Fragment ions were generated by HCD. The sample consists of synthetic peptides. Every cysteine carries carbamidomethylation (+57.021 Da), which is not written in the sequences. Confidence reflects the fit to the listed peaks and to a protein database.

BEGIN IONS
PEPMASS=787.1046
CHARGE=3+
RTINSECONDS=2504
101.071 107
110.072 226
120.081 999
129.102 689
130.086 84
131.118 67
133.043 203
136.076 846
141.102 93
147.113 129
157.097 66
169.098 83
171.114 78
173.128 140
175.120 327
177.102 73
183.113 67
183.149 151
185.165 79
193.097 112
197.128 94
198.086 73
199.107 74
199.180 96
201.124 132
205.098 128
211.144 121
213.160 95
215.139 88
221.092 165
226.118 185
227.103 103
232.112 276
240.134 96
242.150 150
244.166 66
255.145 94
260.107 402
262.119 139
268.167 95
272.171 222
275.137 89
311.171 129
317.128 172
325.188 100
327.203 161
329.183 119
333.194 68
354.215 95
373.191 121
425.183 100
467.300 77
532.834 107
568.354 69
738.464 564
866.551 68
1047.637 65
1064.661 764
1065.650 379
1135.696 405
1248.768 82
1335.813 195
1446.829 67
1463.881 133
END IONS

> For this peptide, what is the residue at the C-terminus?
Arginine, symbol R.

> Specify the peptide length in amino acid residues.
The peptide has 21 residues.

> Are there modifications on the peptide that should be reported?
None to report.

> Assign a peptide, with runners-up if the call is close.
YGFGVCVIQSIAPTKPQKLPR
How sure: very high, 99%

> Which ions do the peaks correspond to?
120.081 immonium F | 136.076 immonium Y | 1064.661 y9 | 129.102 internal GV-CO | 738.464 y6 | 1135.696 y10 | 260.107 internal VC | 175.120 y1 | 232.112 internal VC-CO | 272.171 y2 | 133.043 immonium C(cam) | 1335.813 y12 | 226.118 internal PQ | 317.128 internal GVC | 221.092 b2 | 327.203 internal PTK | 183.149 internal LP-CO | 242.150 internal IQ | 173.128 internal SI-CO | 262.119 internal GFG | 1463.881 y13 | 201.124 internal SI | 311.171 internal IQS-H2O | 205.098 internal GF | 373.191 internal CVI | 211.144 internal LP | 329.183 internal IQS | 193.097 a2 | 532.834 y9^2 | 101.071 immonium Q | 425.183 b4 | 213.160 internal VI | 354.215 internal KPQ | 255.145 y2-NH3 | 141.102 internal AP-CO | 169.098 internal AP | 185.165 internal VI-CO | 171.114 internal PT-CO | 467.300 internal PQKL | 199.107 internal PT | 177.102 internal GF-CO | 568.354 y10^2 | 866.551 y7 | 183.113 internal SI-H2O | 157.097 internal GV | 1047.637 y9-NH3

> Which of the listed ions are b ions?
b2 and b4.

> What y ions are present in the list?
y1, y2, y6, y7, y9, y10, y12 and y13.

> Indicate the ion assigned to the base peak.
It is immonium F at m/z 120.081: the immonium ion of phenylalanine.